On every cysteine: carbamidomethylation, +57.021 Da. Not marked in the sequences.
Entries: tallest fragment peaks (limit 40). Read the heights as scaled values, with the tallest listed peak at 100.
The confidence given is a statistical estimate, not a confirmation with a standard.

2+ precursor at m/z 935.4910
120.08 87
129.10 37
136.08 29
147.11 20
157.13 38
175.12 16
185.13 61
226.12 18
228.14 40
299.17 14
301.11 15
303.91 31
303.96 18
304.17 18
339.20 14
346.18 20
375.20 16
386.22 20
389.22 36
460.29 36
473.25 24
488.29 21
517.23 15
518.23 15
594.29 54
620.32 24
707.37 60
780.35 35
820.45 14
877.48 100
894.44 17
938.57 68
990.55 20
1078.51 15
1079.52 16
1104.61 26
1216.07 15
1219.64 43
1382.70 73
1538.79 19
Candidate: ALFGVYDNIGILGNFEK
Probability: 0.99
PTMs: none
Precursor mass error: +0.1 ppm
Explained intensity: 66%
Backbone bonds with an ion: 12 of 16
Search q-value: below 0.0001
Protein match: Large ribosomal subunit protein mL51 (Mrpl51, Q9CPY1)
Order not fixed by the main ion series: A1-L2, G13-E16
Annotation:
* 147.11 = y1 +K
* 594.29 = y5
* 707.37 = y6 +L
* 820.45 = y7 +I
* 877.48 = y8 +G
* 990.55 = y9 +I
* 1104.61 = y10 +N
* 1219.64 = y11 +D
* 1382.70 = y12 +Y
* 1538.79 = y14 +GV
* 185.13 = b2 +AL
* 389.22 = b4 +FG
* 488.29 = b5 +V
* 129.10 = y1-H2O
* 157.13 = a2
* 460.29 = a5
* 228.14 = internal-NI
* 304.17 = internal-FGV
* 120.08 = Imm-F
* 136.08 = Imm-Y

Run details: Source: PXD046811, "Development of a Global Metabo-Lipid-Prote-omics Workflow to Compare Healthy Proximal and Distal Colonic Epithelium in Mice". Sample organism: Mus musculus. The sample: genotype: wild type; health: healthy. Proteins were subjected to digestion with trypsin. Measured on Q Exactive HF-X (HCD).